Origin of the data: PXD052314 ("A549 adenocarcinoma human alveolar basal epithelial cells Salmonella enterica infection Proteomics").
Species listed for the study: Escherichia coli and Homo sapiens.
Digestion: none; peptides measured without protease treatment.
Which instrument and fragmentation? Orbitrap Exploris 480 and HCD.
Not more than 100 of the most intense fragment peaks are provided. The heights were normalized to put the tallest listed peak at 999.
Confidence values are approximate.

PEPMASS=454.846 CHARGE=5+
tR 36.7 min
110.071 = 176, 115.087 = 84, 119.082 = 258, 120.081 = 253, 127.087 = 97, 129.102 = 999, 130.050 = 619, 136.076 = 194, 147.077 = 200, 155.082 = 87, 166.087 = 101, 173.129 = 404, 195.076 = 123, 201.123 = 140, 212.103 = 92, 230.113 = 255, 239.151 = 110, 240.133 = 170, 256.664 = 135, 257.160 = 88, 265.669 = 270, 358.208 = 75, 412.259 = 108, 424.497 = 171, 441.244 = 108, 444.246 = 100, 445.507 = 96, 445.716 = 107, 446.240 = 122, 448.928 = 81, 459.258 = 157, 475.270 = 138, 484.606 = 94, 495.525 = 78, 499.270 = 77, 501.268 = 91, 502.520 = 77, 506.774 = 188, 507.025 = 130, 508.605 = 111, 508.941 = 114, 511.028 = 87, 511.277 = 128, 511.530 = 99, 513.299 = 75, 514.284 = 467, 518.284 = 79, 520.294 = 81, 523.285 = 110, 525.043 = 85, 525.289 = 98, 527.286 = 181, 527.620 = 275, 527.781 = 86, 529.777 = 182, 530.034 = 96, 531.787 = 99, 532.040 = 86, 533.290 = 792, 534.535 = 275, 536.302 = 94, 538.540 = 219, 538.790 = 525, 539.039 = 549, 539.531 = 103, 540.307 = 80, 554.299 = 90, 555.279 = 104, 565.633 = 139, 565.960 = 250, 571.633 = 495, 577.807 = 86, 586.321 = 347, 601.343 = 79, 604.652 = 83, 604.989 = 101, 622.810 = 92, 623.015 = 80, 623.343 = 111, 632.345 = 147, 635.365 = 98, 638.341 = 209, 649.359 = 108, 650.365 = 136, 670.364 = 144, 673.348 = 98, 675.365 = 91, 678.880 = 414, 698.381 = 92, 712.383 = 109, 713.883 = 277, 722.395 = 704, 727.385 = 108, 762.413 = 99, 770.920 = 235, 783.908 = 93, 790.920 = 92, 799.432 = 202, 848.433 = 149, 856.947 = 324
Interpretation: TQKTVDGPSGKLWRDGRGALQ 99%
Elemental formula: C97H160N32O31
Theoretical neutral mass: 2269.1927 Da
Bond coverage: 13 of 20
Neutral mass: 2269.194 Da
Order not shown by the fragments: T1-Q2, W13-D15, G16-L20
Fragment matches:
- 127.087: internal GP-CO
- 130.050: y1-NH3
- 147.077: y1
- 155.082: internal GP
- 173.129: internal TV-CO
- 201.123: internal TV
- 212.103: b2-H2O
- 230.113: b2
- 257.160: internal QK
- 358.208: b3
- 441.244: b4-H2O
- 444.246: internal KTVD
- 459.258: b4
- 514.284: y14^3
- 529.777: y9^2
- 533.290: y15^3
- 540.307: b5-H2O
- 571.633: y16^3
- 577.807: y10-NH3^2
- 586.321: y10^2
- 601.343: y6
- 604.652: y17^3
- 604.989: y17^3 iso1
- 638.341: y18^3
- 650.365: y11^2
- 670.364: y12-NH3^2
- 673.348: b6
- 678.880: y12^2
- 713.883: y13-NH3^2
- 722.395: y13^2
- 762.413: y14-NH3^2
- 770.920: y14^2
- 790.920: y15-NH3^2
- 799.432: y15^2
- 848.433: y16-NH3^2
- 856.947: y16^2